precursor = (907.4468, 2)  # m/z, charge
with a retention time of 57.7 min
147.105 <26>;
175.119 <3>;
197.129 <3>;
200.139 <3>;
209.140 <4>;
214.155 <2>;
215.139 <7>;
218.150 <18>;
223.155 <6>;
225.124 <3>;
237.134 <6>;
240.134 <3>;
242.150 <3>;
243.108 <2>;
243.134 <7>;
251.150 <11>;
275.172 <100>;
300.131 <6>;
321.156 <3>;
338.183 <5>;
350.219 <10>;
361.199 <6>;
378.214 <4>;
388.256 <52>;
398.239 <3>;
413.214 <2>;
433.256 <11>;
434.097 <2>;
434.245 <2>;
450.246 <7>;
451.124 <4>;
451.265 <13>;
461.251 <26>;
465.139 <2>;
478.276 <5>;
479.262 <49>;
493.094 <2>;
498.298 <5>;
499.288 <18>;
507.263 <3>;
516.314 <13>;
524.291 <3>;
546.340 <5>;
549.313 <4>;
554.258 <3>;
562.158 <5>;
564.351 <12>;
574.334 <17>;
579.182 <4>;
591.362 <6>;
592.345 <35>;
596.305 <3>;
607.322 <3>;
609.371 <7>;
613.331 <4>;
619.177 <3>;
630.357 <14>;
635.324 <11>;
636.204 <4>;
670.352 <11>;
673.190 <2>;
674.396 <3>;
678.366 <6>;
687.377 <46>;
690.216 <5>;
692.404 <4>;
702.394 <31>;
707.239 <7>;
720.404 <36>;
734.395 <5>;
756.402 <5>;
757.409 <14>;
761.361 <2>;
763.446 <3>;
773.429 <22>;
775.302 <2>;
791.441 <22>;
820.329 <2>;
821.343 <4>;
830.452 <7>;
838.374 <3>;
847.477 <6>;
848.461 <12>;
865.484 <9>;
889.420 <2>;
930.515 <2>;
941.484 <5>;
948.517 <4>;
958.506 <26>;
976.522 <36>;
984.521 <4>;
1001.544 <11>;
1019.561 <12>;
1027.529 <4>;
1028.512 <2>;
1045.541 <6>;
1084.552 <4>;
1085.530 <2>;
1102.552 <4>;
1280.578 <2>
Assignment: EIVHLQAGQC[Trioxidation]GNQIGAK
Probability: 0.45
Other candidates: EIVHIQAGQC[Trioxidation]GNQIGAK, 0.45
These differ only by I and L, which have the same mass.
Explained peaks (first sequence): 200.139: y2-H2O; 209.140: internal VH-CO; 214.155: internal LQ-CO; 215.139: a2; 218.150: y2; 223.155: internal HL-CO; 225.124: b2-H2O; 237.134: internal VH; 242.150: internal LQ; 243.108: internal NQ; 243.134: b2; 251.150: internal HL; 275.172: y3; 300.131: internal GNQ; 350.219: internal IVH; 388.256: y4; 413.214: internal GNQI; 450.246: internal HLQA; 451.124: internal QC[Trioxidation]GN; 451.265: a4; 461.251: b4-H2O; 478.276: internal VHLQ; 479.262: b4; 499.288: y5-NH3; 516.314: y5; 564.351: a5; 574.334: b5-H2O; 592.345: b5; 613.331: y6-NH3; 630.357: y6; 670.352: y7-NH3; 687.377: y7; 702.394: b6-H2O; 720.404: b6; 761.361: b14-H2O 2+; 763.446: a7; 773.429: b7-H2O; 791.441: b7; 821.343: y8-NH3; 830.452: b8-H2O; 838.374: y8; 848.461: b8; 958.506: b9-H2O; 976.522: b9; 1280.578: b12-H2O

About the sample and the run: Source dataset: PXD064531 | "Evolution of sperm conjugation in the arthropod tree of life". Sample conditions: organism: Cuerna striata; material: spermatostyles (pooled from several males); extract: SDS-PAGE gel slice, in-gel tryptic digest; fraction: gel slice 3. Digestion of the proteins employed trypsin. Instrument for these spectra: Orbitrap Fusion Lumos.